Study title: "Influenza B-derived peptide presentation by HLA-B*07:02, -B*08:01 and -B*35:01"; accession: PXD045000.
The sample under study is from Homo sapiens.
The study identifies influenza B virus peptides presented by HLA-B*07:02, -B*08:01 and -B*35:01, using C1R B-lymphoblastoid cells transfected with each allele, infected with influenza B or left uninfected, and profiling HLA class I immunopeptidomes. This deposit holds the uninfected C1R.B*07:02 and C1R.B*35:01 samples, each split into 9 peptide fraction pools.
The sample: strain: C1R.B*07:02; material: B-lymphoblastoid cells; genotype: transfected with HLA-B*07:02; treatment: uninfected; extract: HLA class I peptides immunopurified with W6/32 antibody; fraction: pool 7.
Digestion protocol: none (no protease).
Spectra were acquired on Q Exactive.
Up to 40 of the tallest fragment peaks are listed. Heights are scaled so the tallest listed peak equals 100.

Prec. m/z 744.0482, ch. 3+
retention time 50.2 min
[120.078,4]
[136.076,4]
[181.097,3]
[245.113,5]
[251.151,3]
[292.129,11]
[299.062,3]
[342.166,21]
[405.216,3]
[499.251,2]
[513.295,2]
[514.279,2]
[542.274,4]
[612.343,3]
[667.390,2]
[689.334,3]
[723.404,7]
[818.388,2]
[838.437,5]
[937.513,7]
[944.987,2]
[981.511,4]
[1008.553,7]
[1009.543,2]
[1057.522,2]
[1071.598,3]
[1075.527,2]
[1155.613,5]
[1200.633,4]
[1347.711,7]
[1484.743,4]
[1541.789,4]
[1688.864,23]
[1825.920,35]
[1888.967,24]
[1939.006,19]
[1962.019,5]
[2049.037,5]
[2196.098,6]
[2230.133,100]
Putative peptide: YQLHFEGSLFAVDRPKPPE, high
Modifications: none
Chemical formula: C104H152N26O29
Calculated mass: 2229.1219 Da
Explained intensity: 86%
Bonds covered: 12 of 18
Protein: Natural cytotoxicity triggering receptor 1 (NCR1, O76036)
Protein's organism: Homo sapiens
Precursor neutral mass: 2229.123 Da
Residues whose order the peaks leave open: Y1-Q2, G7-L9, R14-K16, P18-E19
Peak labels:
2230.133: parent
1825.920: y_16
1888.967: b_16
1688.864: y_15
342.166: y_3
1939.006: y_17
292.129: b_2
723.404: y_6
1008.553: y_9
937.513: y_8
245.113: y_2
1155.613: y_10
2049.037: y_18-H2O
838.437: y_7
120.078: F immonium
1541.789: y_14
136.076: Y immonium
542.274: b_4
251.151: internal-LH
689.334: b_5
405.216: b_3
944.987: b_16(2+)
818.388: b_6
1057.522: b_9-H2O
1075.527: b_9
514.279: a_4